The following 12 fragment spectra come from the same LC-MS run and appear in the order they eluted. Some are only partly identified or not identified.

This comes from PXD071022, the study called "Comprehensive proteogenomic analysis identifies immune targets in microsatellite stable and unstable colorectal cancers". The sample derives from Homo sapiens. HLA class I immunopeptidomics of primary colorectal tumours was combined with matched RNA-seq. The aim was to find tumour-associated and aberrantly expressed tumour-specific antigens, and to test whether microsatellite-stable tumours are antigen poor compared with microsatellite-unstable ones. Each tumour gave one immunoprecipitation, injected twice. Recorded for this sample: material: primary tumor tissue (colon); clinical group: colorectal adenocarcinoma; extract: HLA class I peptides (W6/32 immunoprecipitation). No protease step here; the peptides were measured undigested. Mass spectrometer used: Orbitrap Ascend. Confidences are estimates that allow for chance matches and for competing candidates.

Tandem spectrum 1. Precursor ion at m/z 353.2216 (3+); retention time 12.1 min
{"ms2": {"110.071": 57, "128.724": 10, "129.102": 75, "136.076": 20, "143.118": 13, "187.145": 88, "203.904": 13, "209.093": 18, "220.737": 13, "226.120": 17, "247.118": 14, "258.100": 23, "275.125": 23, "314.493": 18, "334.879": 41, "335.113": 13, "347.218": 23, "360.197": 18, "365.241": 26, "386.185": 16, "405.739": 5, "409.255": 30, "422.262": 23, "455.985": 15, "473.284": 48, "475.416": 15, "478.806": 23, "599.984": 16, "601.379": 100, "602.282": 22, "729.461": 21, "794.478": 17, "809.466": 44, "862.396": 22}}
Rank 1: TLNKKIRNA
Confidence: 95%
Identified fragments: 360.197 [y3], 473.284 [y4], 601.379 [y5], 365.241 [y6^2], 422.262 [y7^2], 478.806 [y8^2], 187.145 [a2], 347.218 [prec-H2O^3]

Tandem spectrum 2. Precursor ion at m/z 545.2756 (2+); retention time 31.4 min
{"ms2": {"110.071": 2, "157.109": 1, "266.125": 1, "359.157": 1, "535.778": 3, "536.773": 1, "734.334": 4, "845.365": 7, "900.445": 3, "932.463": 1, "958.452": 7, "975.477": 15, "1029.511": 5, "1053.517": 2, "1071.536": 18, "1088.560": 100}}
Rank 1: no confident match

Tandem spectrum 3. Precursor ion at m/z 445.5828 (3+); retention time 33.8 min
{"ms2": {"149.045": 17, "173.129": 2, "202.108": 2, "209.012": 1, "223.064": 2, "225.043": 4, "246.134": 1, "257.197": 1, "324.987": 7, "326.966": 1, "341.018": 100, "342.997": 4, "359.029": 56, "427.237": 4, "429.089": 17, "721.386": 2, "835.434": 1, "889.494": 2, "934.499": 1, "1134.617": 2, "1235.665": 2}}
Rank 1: VTTVVNPKYEGK
Confidence: 90%
Identified fragments: 721.386 [y6], 835.434 [y7], 934.499 [y8], 1134.617 [y10], 1235.665 [y11], 173.129 [a2]

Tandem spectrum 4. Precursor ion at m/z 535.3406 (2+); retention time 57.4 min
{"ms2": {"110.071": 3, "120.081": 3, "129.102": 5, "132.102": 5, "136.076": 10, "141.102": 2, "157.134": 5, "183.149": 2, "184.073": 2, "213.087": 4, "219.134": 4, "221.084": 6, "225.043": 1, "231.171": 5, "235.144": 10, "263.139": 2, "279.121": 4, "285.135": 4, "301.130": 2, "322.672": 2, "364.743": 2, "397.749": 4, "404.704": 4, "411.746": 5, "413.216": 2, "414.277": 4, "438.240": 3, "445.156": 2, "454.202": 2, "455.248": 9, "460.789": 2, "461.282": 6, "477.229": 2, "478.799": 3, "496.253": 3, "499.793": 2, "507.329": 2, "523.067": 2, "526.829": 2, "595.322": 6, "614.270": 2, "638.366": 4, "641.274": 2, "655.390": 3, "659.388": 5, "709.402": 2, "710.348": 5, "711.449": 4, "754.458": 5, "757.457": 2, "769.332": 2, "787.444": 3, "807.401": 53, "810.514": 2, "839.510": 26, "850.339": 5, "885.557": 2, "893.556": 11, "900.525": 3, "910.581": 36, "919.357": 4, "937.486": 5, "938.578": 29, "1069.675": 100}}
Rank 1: ALKRELQVL
Confidence: 75%
Could also be: anything else - 25%
Identified fragments: 132.102 [y1], 231.171 [y2], 757.457 [y6], 885.557 [y7], 711.449 [b6], 839.510 [b7], 938.578 [b8], 411.746 [b7-NH3^2], 460.789 [b8-H2O^2], 461.282 [b8-NH3^2], 157.134 [a2], 910.581 [a8], 526.829 [prec-NH3^2], 1069.675 [prec]

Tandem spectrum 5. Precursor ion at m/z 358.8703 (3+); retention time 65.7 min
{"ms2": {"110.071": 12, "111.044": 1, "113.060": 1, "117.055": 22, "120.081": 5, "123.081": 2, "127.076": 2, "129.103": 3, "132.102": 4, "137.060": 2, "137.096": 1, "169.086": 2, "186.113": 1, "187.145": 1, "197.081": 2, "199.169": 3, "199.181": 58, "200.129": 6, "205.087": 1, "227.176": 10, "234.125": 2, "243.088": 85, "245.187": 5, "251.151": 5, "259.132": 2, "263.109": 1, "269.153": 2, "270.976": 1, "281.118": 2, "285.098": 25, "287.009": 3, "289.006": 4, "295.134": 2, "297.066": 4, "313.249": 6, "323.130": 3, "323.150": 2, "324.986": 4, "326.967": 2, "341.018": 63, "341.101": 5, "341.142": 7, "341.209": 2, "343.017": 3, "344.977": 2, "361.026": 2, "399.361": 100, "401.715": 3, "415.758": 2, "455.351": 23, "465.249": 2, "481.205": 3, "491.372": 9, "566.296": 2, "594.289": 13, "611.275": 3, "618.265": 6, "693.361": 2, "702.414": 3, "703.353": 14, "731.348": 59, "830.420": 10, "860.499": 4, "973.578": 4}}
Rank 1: LHDVEHVLI
Confidence: 95%
Identified fragments: 132.102 [y1], 245.187 [y2], 251.151 [b2], 465.249 [b4], 594.289 [b5], 731.348 [b6], 830.420 [b7], 227.176 [y2-H2O], 566.296 [a5], 703.353 [a6], 110.071 [immonium H]

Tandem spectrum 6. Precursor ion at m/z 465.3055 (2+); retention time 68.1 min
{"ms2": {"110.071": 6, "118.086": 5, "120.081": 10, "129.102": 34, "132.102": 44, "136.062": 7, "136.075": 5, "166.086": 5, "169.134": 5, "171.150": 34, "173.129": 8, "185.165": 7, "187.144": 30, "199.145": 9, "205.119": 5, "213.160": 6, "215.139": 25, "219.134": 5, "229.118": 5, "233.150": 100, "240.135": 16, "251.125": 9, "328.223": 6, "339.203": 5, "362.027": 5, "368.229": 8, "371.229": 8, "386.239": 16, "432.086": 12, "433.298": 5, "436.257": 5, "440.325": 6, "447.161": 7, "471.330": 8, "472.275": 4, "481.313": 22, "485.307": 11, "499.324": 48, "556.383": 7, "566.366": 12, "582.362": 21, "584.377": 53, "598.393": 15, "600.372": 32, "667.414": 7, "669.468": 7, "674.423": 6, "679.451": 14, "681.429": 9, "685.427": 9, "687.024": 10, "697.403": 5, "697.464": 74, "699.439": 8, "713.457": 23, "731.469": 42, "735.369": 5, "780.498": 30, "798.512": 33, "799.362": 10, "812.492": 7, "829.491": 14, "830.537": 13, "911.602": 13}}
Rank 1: VVKGTVLTI
Confidence: 95%
Identified fragments: 132.102 [y1], 233.150 [y2], 731.469 [y7], 830.537 [y8], 199.145 [b2], 485.307 [b5], 584.377 [b6], 697.464 [b7], 798.512 [b8], 215.139 [y2-H2O], 328.223 [y3-H2O], 713.457 [y7-H2O], 566.366 [b6-H2O], 679.451 [b7-H2O], 780.498 [b8-H2O], 171.150 [a2], 556.383 [a6], 669.468 [a7], 185.165 [int(VL-CO)], 213.160 [int(VL)], 371.229 [int(GTVL)], 386.239 [int(VKGT)]

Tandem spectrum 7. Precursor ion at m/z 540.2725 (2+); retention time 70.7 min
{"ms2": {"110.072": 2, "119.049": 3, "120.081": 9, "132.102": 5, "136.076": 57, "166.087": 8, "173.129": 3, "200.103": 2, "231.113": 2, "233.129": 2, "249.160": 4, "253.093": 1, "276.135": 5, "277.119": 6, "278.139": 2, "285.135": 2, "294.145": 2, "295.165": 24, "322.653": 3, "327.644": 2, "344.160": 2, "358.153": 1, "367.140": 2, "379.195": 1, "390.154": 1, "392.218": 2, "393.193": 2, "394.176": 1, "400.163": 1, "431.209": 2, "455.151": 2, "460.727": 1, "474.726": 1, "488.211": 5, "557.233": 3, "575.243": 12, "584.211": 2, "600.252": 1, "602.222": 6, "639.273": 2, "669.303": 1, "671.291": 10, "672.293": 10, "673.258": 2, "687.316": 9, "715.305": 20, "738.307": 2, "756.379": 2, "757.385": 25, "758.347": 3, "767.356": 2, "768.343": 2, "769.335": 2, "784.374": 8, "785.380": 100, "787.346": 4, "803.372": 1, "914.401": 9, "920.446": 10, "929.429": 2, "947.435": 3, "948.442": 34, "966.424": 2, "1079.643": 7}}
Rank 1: TRDDSPLYI
Confidence: 90%
Identified fragments: 132.102 [y1], 295.165 [y2], 488.211 [b4], 575.243 [b5], 672.293 [b6], 785.380 [b7], 393.193 [b7^2], 948.442 [b8], 474.726 [b8^2], 557.233 [b5-H2O], 327.644 [b6-H2O^2], 757.385 [a7], 920.446 [a8], 136.076 [immonium Y]
Probable co-eluting peptide: FHDSDLAQF (2+, m/z 540.24): 166.087 [y1], 285.135 [b2], 294.145 [y2], 400.163 [b3], 602.222 [b5], 715.305 [b6], 914.401 [b8]

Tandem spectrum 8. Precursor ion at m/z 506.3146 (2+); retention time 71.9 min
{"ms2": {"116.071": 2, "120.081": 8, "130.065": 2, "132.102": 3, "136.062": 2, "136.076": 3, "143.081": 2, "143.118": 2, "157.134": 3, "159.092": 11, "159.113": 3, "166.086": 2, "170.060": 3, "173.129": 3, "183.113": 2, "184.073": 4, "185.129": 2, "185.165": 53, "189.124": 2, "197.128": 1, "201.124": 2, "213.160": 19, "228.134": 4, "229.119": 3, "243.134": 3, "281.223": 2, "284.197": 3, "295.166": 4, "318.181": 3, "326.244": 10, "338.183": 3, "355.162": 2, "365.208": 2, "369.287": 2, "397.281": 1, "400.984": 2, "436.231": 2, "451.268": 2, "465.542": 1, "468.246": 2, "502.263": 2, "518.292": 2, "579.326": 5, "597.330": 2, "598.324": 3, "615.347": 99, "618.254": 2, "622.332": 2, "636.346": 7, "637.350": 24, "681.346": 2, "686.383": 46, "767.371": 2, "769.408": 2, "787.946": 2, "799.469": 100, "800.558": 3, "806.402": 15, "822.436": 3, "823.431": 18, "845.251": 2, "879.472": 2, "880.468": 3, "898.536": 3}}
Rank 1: LVLAPTREL
Confidence: 95%
Identified fragments: 132.102 [y1], 518.292 [y4], 615.347 [y5], 686.383 [y6], 799.469 [y7], 898.536 [y8], 213.160 [b2], 326.244 [b3], 397.281 [b4], 243.134 [y2-H2O], 597.330 [y5-H2O], 598.324 [y5-NH3], 185.165 [a2], 369.287 [a4], 157.134 [int(LA-CO)], 185.129 [int(LA)], 284.197 [int(VLA)]

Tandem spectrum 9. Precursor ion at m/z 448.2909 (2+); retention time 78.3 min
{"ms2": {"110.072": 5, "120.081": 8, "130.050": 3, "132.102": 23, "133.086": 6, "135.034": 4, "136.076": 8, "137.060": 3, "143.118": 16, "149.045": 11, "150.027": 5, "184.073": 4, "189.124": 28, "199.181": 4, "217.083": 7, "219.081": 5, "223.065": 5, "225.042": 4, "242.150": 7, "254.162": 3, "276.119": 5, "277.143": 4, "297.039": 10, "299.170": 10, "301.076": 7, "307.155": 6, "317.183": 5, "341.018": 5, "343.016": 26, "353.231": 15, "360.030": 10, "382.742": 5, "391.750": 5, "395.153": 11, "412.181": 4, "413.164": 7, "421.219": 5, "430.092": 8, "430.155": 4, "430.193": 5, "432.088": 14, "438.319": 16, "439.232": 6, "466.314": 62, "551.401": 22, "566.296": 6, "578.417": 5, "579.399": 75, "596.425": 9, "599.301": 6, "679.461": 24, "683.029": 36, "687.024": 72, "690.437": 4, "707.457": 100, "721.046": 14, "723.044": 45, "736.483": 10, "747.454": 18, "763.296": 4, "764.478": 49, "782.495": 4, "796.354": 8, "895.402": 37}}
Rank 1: RPVILQGL
Confidence: 95%
Identified fragments: 132.102 [y1], 189.124 [y2], 317.183 [y3], 254.162 [b2], 353.231 [b3], 466.314 [b4], 579.399 [b5], 707.457 [b6], 764.478 [b7], 382.742 [b7^2], 299.170 [y3-H2O], 690.437 [b6-NH3], 747.454 [b7-NH3], 438.319 [a4], 551.401 [a5], 679.461 [a6], 736.483 [a7], 242.150 [int(LQ)]

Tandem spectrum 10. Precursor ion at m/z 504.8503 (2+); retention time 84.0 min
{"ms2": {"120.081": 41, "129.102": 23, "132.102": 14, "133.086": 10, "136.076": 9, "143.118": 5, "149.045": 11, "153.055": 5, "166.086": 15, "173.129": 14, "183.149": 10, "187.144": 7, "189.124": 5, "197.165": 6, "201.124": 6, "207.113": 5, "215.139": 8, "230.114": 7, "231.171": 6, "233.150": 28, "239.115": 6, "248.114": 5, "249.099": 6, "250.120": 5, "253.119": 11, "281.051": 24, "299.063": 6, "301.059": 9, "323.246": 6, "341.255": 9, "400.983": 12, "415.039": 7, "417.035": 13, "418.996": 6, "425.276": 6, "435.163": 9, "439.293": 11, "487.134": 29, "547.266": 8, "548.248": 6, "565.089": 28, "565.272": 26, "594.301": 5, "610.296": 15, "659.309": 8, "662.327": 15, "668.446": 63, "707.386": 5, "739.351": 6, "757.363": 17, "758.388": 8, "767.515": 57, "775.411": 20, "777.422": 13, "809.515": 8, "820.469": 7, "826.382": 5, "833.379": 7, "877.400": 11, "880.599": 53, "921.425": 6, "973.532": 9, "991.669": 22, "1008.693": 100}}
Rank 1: KLVPRLLGI
Confidence: 90%
Identified fragments: 132.102 [y1], 189.124 [y2], 668.446 [y6], 767.515 [y7], 880.599 [y8], 341.255 [b3], 323.246 [b3-H2O], 1008.693 [prec]

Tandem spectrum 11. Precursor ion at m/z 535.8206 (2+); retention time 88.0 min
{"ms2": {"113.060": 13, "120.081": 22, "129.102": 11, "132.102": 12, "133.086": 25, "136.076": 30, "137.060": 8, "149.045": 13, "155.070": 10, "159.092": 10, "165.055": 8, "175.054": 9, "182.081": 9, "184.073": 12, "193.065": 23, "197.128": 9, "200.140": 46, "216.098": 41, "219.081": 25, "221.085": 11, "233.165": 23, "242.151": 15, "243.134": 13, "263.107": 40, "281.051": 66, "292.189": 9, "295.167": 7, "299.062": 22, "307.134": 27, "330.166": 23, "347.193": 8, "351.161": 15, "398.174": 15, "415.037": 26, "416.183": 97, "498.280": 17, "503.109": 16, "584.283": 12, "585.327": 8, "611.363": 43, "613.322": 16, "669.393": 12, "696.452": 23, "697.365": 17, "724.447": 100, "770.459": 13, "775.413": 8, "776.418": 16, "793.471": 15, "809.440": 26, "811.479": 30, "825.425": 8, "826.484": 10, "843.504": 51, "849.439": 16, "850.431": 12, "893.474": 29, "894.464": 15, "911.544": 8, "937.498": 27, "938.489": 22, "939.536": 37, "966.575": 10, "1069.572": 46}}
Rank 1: NLNRLISQI
Confidence: 95%
Identified fragments: 132.102 [y1], 347.193 [y3], 843.504 [y7], 498.280 [b4], 611.363 [b5], 724.447 [b6], 811.479 [b7], 939.536 [b8], 242.151 [y2-H2O], 243.134 [y2-NH3], 330.166 [y3-NH3], 826.484 [y7-NH3], 793.471 [b7-H2O], 200.140 [a2], 696.452 [a6], 911.544 [a8]

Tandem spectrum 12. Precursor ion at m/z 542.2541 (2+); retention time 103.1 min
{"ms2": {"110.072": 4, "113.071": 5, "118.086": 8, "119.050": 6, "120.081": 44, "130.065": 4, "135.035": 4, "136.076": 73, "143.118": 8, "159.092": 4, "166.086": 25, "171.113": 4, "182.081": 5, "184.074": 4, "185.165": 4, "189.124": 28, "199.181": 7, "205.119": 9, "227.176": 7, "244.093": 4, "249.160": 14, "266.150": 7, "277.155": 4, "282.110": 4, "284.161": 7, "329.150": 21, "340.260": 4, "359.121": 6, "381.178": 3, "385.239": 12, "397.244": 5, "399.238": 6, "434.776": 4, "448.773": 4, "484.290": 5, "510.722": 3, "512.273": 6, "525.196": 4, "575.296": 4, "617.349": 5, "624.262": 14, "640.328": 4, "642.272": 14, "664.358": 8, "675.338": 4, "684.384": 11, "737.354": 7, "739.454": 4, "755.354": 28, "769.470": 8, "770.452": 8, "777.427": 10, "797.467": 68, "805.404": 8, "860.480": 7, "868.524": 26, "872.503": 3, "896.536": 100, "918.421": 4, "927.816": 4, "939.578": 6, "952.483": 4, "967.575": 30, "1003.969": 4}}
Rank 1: DQDPSVLYF
Confidence: 85%
Could also be: anything else - 15%
Identified fragments: 166.086 [y1], 329.150 [y2], 244.093 [b2], 359.121 [b3], 642.272 [b6], 755.354 [b7], 918.421 [b8], 525.196 [b5-H2O], 624.262 [b6-H2O], 737.354 [b7-H2O], 266.150 [int(PSV-H2O)], 284.161 [int(PSV)], 397.244 [int(PSVL)], 120.081 [immonium F], 136.076 [immonium Y]
Probable co-eluting peptide: VLREWLVAV (2+, m/z 542.83): 118.086 [y1], 189.124 [y2], 684.384 [b5], 797.467 [b6], 872.503 [y7], 896.536 [b7], 967.575 [b8]